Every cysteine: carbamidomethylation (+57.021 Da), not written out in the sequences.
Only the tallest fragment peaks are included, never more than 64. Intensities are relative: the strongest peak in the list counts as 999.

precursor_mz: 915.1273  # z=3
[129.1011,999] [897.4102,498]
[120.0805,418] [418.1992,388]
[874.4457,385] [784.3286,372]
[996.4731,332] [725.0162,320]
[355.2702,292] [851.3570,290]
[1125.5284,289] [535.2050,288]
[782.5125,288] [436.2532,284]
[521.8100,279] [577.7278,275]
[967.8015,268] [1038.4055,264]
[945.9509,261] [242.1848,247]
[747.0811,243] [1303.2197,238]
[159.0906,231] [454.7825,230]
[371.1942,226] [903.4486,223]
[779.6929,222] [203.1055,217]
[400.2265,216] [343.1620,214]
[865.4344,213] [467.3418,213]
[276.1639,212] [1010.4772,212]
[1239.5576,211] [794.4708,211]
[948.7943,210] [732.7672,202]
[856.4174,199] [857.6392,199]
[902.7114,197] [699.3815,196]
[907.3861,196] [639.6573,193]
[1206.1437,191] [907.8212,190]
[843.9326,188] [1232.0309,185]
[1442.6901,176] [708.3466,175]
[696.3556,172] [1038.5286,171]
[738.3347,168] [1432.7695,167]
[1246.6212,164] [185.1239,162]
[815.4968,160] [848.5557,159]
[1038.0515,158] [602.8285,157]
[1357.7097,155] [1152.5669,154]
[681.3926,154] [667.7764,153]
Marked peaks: y2 +TR 276.1639; y6 784.3286; y7 +I 897.4102; y8 +V 996.4731; y9 +E 1125.5284; y10 +N 1239.5576; b3 +LLK 355.2702; b8 794.4708; b13 1357.7097; b16^2+ +FNE 874.4457; b19^2+ +VID 1038.0515; b16-18^2+ 865.4344; int. NEV 343.1620; immonium F 120.0805
Leading candidate: LLKPAEAALYTDAFNEVIDDFMTR
ID confidence: good
Molecular formula: C124H191N29O39S
Monoisotopic mass: 2742.3575 Da
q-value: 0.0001
Organism: Homo sapiens

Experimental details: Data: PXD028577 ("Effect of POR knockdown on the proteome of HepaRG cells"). Sample: Homo sapiens. The sample was digested using trypsin. Acquisition was done on 6550 iFunnel Q-TOF LC/MS.